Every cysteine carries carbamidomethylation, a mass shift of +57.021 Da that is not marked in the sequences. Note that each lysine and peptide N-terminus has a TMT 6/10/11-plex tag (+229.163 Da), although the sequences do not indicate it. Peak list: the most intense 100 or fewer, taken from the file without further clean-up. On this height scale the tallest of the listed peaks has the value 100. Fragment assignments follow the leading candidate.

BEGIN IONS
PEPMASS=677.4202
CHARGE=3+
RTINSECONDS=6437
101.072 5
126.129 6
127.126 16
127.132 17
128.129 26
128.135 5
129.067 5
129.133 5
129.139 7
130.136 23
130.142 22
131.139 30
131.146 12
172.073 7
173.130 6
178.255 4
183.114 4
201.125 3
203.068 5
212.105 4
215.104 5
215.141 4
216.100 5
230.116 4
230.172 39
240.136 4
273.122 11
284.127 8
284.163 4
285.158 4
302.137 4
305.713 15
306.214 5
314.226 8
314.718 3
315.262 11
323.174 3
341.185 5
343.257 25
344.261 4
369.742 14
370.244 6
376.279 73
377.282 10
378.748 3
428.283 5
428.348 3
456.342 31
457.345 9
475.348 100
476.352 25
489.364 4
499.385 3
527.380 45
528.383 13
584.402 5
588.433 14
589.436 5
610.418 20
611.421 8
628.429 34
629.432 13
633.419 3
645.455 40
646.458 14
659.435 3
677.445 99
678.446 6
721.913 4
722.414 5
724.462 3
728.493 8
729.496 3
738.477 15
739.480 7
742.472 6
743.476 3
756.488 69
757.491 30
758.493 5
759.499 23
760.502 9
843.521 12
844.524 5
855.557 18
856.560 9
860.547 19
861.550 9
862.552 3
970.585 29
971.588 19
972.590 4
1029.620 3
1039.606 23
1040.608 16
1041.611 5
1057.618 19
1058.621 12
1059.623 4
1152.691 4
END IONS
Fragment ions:
376.279  y1 +K
475.348  y2 +V
588.433  y3 +I
645.455  y4 +G
759.499  y5 +N
860.547  y6 +T
343.257  b1 +I
456.342  b2 +I
527.380  b3 +A
628.429  b4 +T
756.488  b5 +Q
855.557  b6 +V
970.585  b7 +D
1057.618  b8 +S
314.718  y4-17(2+)
742.472  y5-17
843.521  y6-17
610.418  b4-18
738.477  b5-18
1039.606  b8-18
1152.691  b9-18
315.262  a1
428.348  a2
499.385  a3
728.493  a5
1029.620  a8
172.073  internal-NG
173.130  internal-SL-28
183.114  internal-SL-18
201.125  internal-SL
203.068  internal-DS
212.105  internal-TQ-18
215.104  internal-VD
215.141  internal-LT
216.100  internal-TN
230.116  internal-TQ
273.122  internal-TNG
284.127  internal-VDS-18
285.158  internal-NGI
302.137  internal-VDS
101.072  immonium Q
230.172  intact tag
126.129  tag reporter
127.126  tag reporter
127.132  tag reporter
128.129  tag reporter
128.135  tag reporter
129.133  tag reporter
129.139  tag reporter
130.136  tag reporter
130.142  tag reporter
131.139  tag reporter
131.146  tag reporter
344.261  b1+i
377.282  y1+i
457.345  b2+i
476.352  y2+i
528.383  b3+i
589.436  y3+i
611.421  b4-18+i
629.432  b4+i
646.458  y4+i
729.496  a5+i
739.480  b5-18+i
743.476  y5-17+i
757.491  b5+i
758.493  b5+2i
760.502  y5+i
844.524  y6-17+i
856.560  b6+i
861.550  y6+i
862.552  y6+2i
971.588  b7+i
972.590  b7+2i
1040.608  b8-18+i
1041.611  b8-18+2i
1058.621  b8+i
1059.623  b8+2i
Putative peptide: IIATQVDSLTNGIVK, 99%
Modifications: only the fixed ones
Calculated monoisotopic mass: 2029.2189 Da
Error: +9.8 ppm
Matched intensity: 85%
Protein match: Abortive phage infection protein C-terminal domain-containing protein (Dhaf_2826, B8FXD1)
Residues: 350-364
Species: Desulfitobacterium hafniense
Order taken from the database: none

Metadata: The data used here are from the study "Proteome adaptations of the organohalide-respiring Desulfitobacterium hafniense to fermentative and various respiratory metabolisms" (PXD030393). Organism(s): Desulfitobacterium hafniense DCB-2. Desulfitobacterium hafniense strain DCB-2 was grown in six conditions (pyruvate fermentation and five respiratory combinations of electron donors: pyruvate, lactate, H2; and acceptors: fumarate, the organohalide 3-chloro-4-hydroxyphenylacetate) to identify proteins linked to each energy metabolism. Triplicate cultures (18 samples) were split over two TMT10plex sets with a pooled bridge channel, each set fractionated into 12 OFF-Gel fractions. Experimental condition: strain: DCB-2; material: cells; extract: OFF-Gel peptide fraction; fraction: 07. Proteins were cut into peptides with trypsin. Data were collected with HCD fragmentation on Orbitrap Fusion Lumos.